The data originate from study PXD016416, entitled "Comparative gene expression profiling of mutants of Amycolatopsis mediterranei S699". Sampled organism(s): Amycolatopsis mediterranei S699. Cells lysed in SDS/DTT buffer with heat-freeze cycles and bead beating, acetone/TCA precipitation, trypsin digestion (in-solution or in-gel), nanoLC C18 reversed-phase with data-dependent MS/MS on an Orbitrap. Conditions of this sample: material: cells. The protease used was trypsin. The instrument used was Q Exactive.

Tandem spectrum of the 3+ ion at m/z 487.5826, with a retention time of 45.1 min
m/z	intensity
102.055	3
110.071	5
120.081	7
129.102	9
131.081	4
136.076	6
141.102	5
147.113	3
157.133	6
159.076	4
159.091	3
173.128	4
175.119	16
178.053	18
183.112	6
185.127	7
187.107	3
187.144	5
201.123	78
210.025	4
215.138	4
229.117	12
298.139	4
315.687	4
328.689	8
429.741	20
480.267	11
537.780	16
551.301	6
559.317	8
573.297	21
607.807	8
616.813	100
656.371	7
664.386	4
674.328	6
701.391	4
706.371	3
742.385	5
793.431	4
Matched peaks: 175.119 -> y1 +R, 315.687 -> y5++, 429.741 -> y7++ +VE, 537.780 -> y9++ +TD, 573.297 -> y10++ +A, 616.813 -> y11++ +S, 229.117 -> b2 +DL, 742.385 -> y6-NH3, 607.807 -> y11-H2O++, 298.139 -> b3-H2O, 201.123 -> a2, 131.081 -> internal SA-CO, 159.076 -> internal SA, 102.055 -> immonium E
ID: DLSATDVEEAVRR
Conf.: 0.99
Not ruled out: nothing close
Mods: none
Theoretical neutral mass: 1459.7267 Da
Error: -0.5 ppm
Share of listed intensity explained: 66%
Precursor neutral mass: 1459.726 Da
Order not shown by the fragments: D1-L2, T5-D6, V7-E8, E9-R12
Probable second peptide in the scan: IALSGGPAELAPAHR/3 at m/z 487.27, with 185.127 -> b2, 480.267 -> y4, 551.301 -> y5, 664.386 -> y6, 793.431 -> y7